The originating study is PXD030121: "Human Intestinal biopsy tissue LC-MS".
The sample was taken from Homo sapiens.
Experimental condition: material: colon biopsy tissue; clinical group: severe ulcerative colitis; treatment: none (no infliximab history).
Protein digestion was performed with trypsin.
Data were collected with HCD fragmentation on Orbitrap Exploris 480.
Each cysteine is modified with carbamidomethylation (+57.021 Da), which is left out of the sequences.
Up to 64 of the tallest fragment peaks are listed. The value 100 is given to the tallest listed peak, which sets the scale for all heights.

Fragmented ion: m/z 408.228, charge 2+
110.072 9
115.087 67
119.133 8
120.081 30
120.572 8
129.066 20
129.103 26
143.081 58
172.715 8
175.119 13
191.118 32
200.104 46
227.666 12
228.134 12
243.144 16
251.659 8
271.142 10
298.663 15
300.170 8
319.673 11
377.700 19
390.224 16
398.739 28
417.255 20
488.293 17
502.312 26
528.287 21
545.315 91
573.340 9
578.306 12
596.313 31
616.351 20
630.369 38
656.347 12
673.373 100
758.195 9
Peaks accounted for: a2 (115.087) | int(AG) (129.066) | b2 (143.081) | y1 (175.119) | b3 (200.104) | a4 (243.144) | b4 (271.142) | y6-NH3^2+ (300.170) | y3 (417.255) | y4 (488.293) | y5-NH3 (528.287) | y5 (545.315) | y6 (616.351) | y7-NH3 (656.347) | y7 (673.373)
Ranked matches:
1) AAGAGAAK(carb)R (90%)
Modifications: carbamylation on K8; Molecular formula: C32H58N14O11; Intensity explained: 59%; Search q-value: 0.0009; Protein match: Histone H1.5 (H1-5, P16401); Protein positions: 28-36; Precursor neutral mass: 814.441 Da